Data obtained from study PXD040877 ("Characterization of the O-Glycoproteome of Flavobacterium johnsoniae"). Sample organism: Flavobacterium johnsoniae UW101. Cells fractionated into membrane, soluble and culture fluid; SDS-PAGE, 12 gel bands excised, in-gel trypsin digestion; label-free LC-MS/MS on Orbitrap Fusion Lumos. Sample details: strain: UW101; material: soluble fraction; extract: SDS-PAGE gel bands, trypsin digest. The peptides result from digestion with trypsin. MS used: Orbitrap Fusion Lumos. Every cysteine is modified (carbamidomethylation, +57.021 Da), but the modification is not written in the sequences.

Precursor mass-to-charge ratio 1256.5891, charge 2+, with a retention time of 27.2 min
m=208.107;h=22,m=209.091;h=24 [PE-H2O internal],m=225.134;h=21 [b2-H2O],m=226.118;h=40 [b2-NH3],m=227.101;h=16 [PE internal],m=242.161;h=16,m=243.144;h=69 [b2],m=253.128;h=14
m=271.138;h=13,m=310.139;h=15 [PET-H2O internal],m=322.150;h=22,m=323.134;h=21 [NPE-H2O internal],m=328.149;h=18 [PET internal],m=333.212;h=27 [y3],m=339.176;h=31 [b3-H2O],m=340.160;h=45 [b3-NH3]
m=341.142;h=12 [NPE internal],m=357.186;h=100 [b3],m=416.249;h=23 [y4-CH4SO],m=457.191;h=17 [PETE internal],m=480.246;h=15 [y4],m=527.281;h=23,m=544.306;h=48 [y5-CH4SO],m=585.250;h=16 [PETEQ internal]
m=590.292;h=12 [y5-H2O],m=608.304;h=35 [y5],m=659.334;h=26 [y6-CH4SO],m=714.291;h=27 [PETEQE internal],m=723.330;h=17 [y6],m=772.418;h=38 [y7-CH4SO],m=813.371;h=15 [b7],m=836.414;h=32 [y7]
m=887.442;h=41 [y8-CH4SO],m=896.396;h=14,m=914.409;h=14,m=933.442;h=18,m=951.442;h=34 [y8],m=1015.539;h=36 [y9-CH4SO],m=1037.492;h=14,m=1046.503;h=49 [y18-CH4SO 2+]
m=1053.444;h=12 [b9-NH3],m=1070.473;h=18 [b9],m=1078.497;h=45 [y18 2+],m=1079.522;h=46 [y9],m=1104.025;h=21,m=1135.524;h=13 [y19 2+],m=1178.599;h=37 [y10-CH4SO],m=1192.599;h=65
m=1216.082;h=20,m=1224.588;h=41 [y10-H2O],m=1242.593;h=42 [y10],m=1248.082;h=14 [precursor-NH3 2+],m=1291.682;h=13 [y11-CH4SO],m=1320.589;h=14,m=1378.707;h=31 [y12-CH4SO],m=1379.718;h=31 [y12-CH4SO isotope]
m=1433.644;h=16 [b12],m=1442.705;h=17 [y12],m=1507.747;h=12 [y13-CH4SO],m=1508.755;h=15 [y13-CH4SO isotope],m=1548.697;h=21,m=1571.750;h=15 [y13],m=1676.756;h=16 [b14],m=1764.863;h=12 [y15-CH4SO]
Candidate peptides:
1. NKNPETEQESLYKDLDQM[Oxidation]SVK: very high
Elemental formula: C105H170N28O41S
Theoretical neutral mass: 2511.1799 Da
Mass error: -6.5 ppm
Backbone bonds with an ion: 13 of 20
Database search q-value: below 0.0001
Protein: N-acetylmuramic acid 6-phosphate etherase (murQ, A5FAF8)
Protein positions: 3-23
Observed mass: 2511.164 Da
Order not fixed by the main ion series: N1-K2, P4-E7, S10-L11, S19-K21